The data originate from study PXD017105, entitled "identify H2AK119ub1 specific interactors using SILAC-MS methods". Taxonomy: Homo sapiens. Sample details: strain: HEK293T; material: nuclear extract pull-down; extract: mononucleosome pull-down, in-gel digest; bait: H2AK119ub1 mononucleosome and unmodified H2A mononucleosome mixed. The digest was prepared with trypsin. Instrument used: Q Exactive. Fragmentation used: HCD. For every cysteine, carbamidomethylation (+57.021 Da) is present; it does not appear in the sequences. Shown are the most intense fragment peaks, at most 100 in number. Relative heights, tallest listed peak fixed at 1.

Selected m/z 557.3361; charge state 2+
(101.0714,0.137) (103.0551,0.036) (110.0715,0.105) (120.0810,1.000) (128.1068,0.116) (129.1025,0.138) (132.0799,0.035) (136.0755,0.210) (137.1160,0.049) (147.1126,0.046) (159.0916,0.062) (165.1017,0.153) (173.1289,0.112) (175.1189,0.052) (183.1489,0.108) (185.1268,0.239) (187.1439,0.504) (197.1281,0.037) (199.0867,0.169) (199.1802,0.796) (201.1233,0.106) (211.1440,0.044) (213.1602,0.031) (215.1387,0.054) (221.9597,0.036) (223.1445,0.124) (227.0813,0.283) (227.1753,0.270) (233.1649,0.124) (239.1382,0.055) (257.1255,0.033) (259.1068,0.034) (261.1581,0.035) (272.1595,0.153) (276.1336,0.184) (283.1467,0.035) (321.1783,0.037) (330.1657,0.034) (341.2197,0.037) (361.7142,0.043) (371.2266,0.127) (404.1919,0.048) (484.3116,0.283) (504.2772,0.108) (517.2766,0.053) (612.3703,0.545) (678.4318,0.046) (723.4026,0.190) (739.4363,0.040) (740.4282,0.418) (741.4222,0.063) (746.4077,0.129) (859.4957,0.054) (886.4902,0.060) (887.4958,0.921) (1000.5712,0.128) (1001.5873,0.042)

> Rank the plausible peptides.
LLFQQLVSR(+10.01)
Confidence: very strong

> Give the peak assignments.
101.0714 [immonium Q] | 120.0810 [immonium F] | 185.1268 [y1] | 199.1802 [a2] | 213.1602 [internal-LV] | 227.1753 [b2] | 233.1649 [internal-LF-CO] | 257.1255 [internal-QQ] | 261.1581 [internal-LF] | 272.1595 [y2] | 276.1336 [internal-FQ] | 341.2197 [internal-QLV] | 361.7142 [y6-H2O^2] | 371.2266 [y3] | 404.1919 [internal-FQQ] | 484.3116 [y4] | 517.2766 [internal-LFQQ] | 612.3703 [y5] | 723.4026 [y6-NH3] | 740.4282 [y6] | 887.4958 [y7] | 1000.5712 [y8]

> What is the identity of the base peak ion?
Peak m/z 120.0810 -> immonium F: the immonium ion of phenylalanine.

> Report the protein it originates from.
Treslin (TICRR, Q7Z2Z1), residues 376 to 384.